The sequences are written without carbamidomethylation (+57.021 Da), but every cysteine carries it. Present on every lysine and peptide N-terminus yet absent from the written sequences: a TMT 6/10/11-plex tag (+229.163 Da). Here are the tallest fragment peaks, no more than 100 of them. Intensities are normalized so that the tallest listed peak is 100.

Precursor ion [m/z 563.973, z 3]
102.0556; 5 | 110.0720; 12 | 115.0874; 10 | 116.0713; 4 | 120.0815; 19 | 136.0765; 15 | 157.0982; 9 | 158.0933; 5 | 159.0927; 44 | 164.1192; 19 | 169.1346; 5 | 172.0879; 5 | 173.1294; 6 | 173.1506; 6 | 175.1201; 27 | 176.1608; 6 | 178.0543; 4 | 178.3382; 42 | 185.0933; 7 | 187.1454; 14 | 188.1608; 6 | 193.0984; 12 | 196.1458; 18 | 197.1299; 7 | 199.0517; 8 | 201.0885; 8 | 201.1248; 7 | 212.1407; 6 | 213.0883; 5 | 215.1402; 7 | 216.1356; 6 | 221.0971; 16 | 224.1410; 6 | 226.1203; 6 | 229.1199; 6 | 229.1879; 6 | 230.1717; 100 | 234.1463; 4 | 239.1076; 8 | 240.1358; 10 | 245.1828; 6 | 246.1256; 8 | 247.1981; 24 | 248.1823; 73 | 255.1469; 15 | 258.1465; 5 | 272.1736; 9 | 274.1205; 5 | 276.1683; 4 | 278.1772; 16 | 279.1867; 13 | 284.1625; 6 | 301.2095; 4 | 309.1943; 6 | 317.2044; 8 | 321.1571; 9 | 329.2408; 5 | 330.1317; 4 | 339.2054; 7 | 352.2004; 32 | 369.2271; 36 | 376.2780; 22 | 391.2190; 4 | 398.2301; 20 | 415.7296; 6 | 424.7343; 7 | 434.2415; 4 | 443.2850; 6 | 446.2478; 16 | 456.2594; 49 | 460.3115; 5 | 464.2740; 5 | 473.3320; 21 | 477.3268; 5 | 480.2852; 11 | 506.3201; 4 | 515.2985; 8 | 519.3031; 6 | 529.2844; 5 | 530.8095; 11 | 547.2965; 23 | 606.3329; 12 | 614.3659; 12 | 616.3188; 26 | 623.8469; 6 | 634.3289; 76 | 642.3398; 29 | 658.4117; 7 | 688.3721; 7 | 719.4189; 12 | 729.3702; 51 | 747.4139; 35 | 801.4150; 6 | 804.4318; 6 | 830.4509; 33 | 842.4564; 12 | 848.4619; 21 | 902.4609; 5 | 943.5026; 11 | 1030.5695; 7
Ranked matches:
#1 SETSITLSWSPPR (prob. 99%)
Modified residues: only the fixed ones; Intensity explained: 54%; Bonds covered: 12 of 12; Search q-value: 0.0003; Source protein: Receptor-type tyrosine-protein phosphatase S (PTPRS, Q13332); Location: 537-549; Taxon: Homo sapiens; Measured neutral mass: 1688.897 Da
Annotation: {"102.0556": "imm(E)", "157.0982": "internal SP-CO", "158.0933": "y1-NH3", "159.0927": "imm(W)", "173.1294": "internal SI-CO", "175.1201": "y1", "185.0933": "internal SP", "187.1454": "internal IT-CO", "197.1299": "internal IT-H2O", "201.1248": "internal SI", "215.1402": "internal IT", "230.1717": "tag ion", "246.1256": "internal SW-CO", "255.1469": "y2-NH3", "272.1736": "y2", "274.1205": "internal SW", "317.2044": "b1", "352.2004": "y3-NH3", "369.2271": "y3", "446.2478": "b2", "456.2594": "y4", "519.3031": "a3", "529.2844": "b3-H2O", "547.2965": "b3", "606.3329": "a4", "616.3188": "b4-H2O", "634.3289": "b4", "642.3398": "y5", "719.4189": "a5", "729.3702": "y6", "747.4139": "b5", "830.4509": "b6-H2O", "842.4564": "y7", "848.4619": "b6", "943.5026": "y8", "1030.5695": "b8-H2O"}

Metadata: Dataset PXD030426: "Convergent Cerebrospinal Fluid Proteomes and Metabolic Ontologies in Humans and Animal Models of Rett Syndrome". The study's record names Homo sapiens and Rattus norvegicus. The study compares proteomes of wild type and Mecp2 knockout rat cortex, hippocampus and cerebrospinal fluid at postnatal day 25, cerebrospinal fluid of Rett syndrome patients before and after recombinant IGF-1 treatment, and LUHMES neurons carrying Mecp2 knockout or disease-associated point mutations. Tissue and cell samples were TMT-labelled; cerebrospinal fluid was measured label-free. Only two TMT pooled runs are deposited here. The protease here was trypsin. Spectra were recorded on Orbitrap Fusion Lumos using HCD fragmentation.